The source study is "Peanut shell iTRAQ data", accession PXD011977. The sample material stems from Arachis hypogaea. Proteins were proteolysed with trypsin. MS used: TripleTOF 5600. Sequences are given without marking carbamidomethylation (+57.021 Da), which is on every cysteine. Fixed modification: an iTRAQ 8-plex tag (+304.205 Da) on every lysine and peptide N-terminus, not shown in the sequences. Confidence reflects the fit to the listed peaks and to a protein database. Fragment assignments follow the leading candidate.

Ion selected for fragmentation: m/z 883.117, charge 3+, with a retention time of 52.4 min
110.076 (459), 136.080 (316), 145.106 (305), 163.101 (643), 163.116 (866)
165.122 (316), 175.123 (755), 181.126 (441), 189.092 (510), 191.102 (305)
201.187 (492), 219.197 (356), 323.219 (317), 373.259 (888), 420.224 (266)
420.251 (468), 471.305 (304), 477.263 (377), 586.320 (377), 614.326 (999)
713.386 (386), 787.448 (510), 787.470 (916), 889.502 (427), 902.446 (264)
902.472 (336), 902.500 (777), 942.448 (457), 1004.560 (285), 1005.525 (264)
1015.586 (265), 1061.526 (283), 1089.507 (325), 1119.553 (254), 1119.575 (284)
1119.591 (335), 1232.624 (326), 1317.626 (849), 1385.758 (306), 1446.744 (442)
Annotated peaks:
* 477.263 = b2
* 586.320 = a3
* 614.326 = b3
* 713.386 = b4
* 889.502 = y9
* 902.472 = y17-NH3 2+
* 1119.575 = y11
* 1232.624 = y12
* 1446.744 = y14
Assignment: DGHVNNFLDVLDDSSSVGALLR
Probability: 90%
PTMs: only the fixed ones | Calculated monoisotopic mass: 2646.3556 Da | Explained intensity: 22% | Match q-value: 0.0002 | Protein match: Dual specificity protein phosphatase 4 (DS421_19g663210, A0A6B9VD77) | Position in protein: 323-344 | Order taken from the database: D1-G2, N5-L8, D9-V10, S14-R22